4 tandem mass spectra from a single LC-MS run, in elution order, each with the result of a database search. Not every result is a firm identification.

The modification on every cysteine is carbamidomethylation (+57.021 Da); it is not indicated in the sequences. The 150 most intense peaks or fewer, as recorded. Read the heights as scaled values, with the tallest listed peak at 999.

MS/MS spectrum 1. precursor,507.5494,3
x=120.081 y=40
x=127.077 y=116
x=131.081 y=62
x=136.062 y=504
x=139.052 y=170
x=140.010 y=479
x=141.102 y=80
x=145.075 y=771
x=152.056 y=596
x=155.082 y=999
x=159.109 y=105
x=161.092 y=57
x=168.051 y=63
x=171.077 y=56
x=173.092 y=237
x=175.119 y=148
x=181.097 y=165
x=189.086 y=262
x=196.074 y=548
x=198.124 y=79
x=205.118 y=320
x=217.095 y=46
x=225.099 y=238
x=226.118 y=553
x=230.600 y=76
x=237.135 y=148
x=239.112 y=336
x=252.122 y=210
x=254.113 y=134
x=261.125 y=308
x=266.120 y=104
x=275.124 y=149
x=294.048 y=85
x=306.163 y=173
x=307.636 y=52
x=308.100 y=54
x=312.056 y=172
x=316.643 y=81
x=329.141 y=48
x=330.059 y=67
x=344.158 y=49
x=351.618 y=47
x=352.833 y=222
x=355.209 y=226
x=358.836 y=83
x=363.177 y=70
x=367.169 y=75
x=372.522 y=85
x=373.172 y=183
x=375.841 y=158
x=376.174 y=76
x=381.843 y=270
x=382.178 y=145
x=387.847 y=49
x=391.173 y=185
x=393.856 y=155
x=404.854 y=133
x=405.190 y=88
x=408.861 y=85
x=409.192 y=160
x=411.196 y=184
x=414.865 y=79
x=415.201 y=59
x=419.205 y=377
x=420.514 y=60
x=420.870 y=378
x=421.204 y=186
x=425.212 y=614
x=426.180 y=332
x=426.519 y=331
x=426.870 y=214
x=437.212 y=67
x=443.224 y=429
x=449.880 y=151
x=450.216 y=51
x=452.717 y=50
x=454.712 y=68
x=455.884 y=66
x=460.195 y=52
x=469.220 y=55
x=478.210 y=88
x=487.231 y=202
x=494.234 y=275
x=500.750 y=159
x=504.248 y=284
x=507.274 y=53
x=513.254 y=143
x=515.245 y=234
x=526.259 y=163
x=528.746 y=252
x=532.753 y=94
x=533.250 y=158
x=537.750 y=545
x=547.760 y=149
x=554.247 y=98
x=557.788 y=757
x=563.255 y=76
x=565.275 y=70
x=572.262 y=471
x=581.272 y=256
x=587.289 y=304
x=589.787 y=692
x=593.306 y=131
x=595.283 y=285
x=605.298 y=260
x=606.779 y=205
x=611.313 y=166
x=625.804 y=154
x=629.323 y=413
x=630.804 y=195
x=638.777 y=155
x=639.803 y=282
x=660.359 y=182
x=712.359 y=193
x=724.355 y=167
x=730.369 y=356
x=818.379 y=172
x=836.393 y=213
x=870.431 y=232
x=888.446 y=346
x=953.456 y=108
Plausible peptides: {"GSS(ph)PSHSATSVHTSV": "highly likely"}
PTMs: phosphorylation on S3 | Mass error: -2.7 ppm | Intensity explained: 19% | Source protein: Phosphatidylinositol-3-phosphate phosphatase MTMR1 (MTMR1, Q13613) | Position in protein: 651-665
Ions assigned: 425.212 is y4-H2O, 443.224 is y4, 629.323 is y6, 730.369 is y7, 888.446 is y9, 205.118 is y2, 504.248 is y10-H2O^2, 639.803 is y13-H3PO4^2, 605.298 is y12^2, 870.431 is y9-H2O, 712.359 is y7-H2O, 306.163 is y3, 312.056 is b3, 611.313 is y6-H2O, 547.760 is y11-H2O^2, 513.254 is y10^2, 294.048 is b3-H2O, 308.100 is b6-H2O^2, 351.618 is b7-H2O^2

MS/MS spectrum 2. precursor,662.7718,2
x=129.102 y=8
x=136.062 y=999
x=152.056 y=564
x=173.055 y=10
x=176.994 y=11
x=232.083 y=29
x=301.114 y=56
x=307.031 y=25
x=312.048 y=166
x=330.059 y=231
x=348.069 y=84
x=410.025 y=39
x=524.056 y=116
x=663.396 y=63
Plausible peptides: {"DGQRLS(ph)T(ph)LM(ox)K": "about even"}
Ions assigned: 301.114 is b3, 173.055 is b2, 129.102 is y1-H2O

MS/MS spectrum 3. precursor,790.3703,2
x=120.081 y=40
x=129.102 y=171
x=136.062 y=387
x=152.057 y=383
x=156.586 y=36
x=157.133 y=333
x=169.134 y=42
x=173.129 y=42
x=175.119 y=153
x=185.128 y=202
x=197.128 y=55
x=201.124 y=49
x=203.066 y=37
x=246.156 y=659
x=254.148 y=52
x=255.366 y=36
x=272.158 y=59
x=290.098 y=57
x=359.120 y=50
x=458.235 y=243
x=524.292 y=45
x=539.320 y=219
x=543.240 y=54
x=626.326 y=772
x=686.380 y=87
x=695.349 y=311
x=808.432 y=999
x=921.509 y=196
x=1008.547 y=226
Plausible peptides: {"ALSSDSILS(ph)PAPDAR": "almost certain"}
PTMs: phosphorylation on S9 | Mass error: -1.9 ppm | Intensity explained: 74% | Source protein: Mitotic interactor and substrate of PLK1 (MISP, Q8IVT2) | Position in protein: 392-406
Ions assigned: 808.432 is y8-H3PO4, 626.326 is y6, 246.156 is y2, 157.133 is a2, 695.349 is y7-H3PO4, 458.235 is y4, 1008.547 is y10-H3PO4, 185.128 is b2, 921.509 is y9-H3PO4, 175.119 is y1, 272.158 is b3, 290.098 is SSD internal, 543.240 is b6-H2O, 254.148 is b3-H2O, 201.124 is LS internal, 173.129 is LS-CO internal, 203.066 is SD internal

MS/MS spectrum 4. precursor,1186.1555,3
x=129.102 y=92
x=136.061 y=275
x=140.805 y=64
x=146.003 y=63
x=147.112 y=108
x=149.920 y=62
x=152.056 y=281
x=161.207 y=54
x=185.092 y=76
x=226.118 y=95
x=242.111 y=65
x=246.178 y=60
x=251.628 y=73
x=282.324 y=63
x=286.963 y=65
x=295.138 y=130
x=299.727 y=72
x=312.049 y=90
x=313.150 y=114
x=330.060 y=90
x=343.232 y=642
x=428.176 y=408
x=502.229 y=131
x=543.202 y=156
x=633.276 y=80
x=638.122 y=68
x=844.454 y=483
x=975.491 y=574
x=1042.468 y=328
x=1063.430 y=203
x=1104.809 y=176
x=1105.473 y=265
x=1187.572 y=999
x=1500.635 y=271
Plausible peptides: {"GAPSQDDESGGIEDSPDRGACST(ph)PDMPQFEPVK": "less likely", "GAPSQDDESGGIEDS(ph)PDRGACSTPDMPQFEPVK": "less likely", "GAPSQDDESGGIEDSPDRGACS(ph)TPDMPQFEPVK": "less likely"}
The fragments leave the site open.
Ions assigned (top candidate): 343.232 is y3, 975.491 is y8, 844.454 is y7, 428.176 is PSQD internal, 543.202 is PSQDD internal, 502.229 is PQFE internal, 295.138 is b4-H2O, 313.150 is b4, 147.112 is y1, 226.118 is b3, 129.102 is y1-H2O, 246.178 is y2

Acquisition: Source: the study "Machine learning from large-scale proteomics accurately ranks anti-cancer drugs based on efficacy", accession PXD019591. Sample origin: Homo sapiens. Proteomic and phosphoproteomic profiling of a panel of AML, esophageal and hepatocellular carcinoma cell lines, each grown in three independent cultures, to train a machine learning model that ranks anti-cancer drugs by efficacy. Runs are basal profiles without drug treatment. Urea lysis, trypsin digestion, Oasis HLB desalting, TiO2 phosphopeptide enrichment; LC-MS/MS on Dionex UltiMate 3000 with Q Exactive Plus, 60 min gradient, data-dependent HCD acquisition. Sample conditions: material: cancer cell line. Proteins were cut into peptides with trypsin. The instrument used was Q Exactive Plus.